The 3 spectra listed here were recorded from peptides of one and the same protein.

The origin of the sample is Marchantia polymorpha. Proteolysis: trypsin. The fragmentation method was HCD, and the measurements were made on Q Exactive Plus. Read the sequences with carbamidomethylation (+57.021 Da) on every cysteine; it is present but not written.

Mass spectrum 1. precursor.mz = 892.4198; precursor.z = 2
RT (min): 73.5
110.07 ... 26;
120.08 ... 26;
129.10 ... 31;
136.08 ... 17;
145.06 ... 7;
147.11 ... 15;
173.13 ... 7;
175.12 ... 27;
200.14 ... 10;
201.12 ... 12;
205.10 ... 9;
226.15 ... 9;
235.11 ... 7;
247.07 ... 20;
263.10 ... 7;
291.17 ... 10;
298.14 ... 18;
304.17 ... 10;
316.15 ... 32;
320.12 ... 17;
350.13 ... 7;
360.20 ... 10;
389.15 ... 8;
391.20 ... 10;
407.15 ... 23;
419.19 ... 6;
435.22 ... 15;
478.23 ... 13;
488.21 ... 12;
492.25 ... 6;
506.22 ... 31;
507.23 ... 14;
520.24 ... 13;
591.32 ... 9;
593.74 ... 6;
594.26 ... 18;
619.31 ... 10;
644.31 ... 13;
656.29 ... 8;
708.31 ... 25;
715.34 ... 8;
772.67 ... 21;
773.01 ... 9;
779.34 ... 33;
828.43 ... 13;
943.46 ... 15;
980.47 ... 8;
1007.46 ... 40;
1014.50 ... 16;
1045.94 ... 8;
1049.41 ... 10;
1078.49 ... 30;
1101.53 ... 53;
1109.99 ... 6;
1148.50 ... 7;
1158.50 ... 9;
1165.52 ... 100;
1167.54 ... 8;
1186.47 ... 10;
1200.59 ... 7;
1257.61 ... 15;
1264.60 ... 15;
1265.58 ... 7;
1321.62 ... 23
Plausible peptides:
1. ISDFGVSADLANSM[Oxidation]GQR	99%
Annotation:
y11	1165.52
y11-64	1101.53
y9	1007.46
y7	779.34
b3	316.15
y10	1078.49
y1	175.12
imm. F	120.08
y6	708.31
y13	1321.62
int. SDFG	407.15
y5	594.26
b3-18	298.14
int. DFG	320.12
y10-64	1014.50
y12	1264.60
y13-64	1257.61
y9-64	943.46
y4	507.23
y6-64	644.31
b5	520.24
y8-64	828.43
b2	201.12
b6	619.31
int. FGV	304.17
y3	360.20
int. FGVS	391.20
a6	591.32
int. FG	205.10
int. SDF	350.13
int. DF-28	235.11
y12-64	1200.59
a2	173.13
y11-17	1148.50
int. DF	263.10
a5	492.25
int. DFGV	419.19

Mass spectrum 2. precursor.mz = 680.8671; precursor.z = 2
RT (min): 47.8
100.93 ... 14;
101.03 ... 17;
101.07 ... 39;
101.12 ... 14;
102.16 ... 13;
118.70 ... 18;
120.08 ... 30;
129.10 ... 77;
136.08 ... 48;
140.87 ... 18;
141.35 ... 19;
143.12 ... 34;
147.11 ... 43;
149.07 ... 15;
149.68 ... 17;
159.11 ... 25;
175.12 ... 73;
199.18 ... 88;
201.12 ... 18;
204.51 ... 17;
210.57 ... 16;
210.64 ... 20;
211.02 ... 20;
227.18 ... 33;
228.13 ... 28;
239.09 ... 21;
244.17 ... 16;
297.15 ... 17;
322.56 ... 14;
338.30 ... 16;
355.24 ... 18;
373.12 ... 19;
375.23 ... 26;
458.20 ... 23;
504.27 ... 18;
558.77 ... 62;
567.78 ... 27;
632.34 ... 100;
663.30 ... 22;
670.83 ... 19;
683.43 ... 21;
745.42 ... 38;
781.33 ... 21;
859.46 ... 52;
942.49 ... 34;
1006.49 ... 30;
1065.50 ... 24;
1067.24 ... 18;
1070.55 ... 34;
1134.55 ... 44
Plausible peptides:
1. IIQM[Oxidation]NIQETVR	99%
Annotation:
y5	632.34
a2	199.18
y1	175.12
y9-18^2	558.77
y7	859.46
y9	1134.55
imm. Q	101.07
y6	745.42
y8-64	942.49
b2	227.18
y8	1006.49
int. NI	228.13
y9^2	567.78
y3	375.23
int. TV	201.12
y4	504.27
b3	355.24

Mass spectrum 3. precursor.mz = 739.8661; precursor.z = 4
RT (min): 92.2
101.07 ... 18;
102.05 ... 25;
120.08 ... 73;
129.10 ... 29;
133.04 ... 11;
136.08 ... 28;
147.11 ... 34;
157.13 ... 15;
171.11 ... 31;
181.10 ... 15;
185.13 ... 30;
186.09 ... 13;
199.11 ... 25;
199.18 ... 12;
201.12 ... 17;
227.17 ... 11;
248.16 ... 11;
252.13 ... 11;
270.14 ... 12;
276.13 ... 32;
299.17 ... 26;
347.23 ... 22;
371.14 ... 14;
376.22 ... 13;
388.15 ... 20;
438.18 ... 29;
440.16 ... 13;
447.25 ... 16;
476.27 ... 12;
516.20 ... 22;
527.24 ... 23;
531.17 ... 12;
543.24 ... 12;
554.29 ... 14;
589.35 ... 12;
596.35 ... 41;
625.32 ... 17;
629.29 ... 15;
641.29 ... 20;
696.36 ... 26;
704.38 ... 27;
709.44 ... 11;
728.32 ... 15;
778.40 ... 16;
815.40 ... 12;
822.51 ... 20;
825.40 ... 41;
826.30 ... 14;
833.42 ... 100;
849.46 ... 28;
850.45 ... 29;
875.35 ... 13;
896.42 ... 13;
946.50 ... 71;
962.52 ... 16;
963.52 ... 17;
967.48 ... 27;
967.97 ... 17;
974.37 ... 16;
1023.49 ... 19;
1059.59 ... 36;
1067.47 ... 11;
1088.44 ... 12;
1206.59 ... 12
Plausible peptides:
1. LANPSAAAEPTPTAASDGQM[Oxidation]LLEDLETVK	99%
Annotation:
y7	833.42
y8	946.50
b9	825.40
y9	1059.59
y1	147.11
b2	185.13
y1-18	129.10
y18^2	967.48
y6	704.38
b3	299.17
b8	696.36
imm. E	102.05
int. PSAAAE	527.24
y3	347.23
b11	1023.49
imm. Q	101.07
b7	625.32
a2	157.13
b6	554.29
y5	589.35
int. PTAASD	543.24
y7-18	815.40
int. PTA	270.14
y4	476.27
int. PTA-18	252.13

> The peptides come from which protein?
mitogen-activated protein kinase kinase (AXG93_3384s1920, A0A176WF22).

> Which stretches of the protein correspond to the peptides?
LANPSAAAEPTPTAASDGQMLLEDLETVK (104-132), IIQMNIQETVR (145-155), ISDFGVSADLANSMGQR (252-268).

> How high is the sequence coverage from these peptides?
The peptides include 57 of the 395 residues of the protein (14%).